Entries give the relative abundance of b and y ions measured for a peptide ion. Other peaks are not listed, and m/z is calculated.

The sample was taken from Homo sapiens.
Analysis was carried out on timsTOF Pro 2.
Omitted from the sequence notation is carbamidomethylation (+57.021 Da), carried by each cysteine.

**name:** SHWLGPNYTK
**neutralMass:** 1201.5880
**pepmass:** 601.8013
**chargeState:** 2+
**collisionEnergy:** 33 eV
m/e,Int.,label
225.098,1.00,b2
411.178,0.83,b3
524.262,0.33,b4
525.267,0.13,y4
581.283,0.36,b5
622.320,0.28,y5
679.341,0.84,y6
792.379,0.32,b7
792.425,0.58,y7
955.442,0.66,b8
978.504,0.32,y8
//

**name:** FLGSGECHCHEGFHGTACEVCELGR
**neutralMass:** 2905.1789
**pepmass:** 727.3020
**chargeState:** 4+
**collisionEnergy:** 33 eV
m/e,Int.,label
261.160,0.89,b2
345.224,0.80,y3
474.267,0.33,y4
591.277,0.62,b6
634.298,0.64,y5
694.806,1.00,y12^2
733.366,0.39,y6
862.409,0.15,y7
1022.439,0.32,y8
1093.476,0.11,y9
1251.546,0.91,y11
1388.604,0.33,y12
//

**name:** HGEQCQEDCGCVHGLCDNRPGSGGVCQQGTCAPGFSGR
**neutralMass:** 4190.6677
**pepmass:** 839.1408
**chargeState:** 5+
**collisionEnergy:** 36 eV
m/e,Int.,label
310.661,1.00,y6^2
466.241,0.15,y4
612.219,0.15,b5
620.315,0.35,y6
851.383,0.09,y8
984.348,0.21,b8
1009.452,0.63,y10
1137.511,0.29,y11
1460.499,0.14,b12
//

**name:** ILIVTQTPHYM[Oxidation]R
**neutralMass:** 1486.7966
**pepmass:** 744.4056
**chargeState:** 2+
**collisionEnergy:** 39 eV
m/e,Int.,label
322.154,0.43,y2
340.259,0.51,b3
719.329,1.00,y5
820.377,0.45,y6
948.436,0.92,y7
1049.483,0.43,y8
1148.552,0.62,y9
//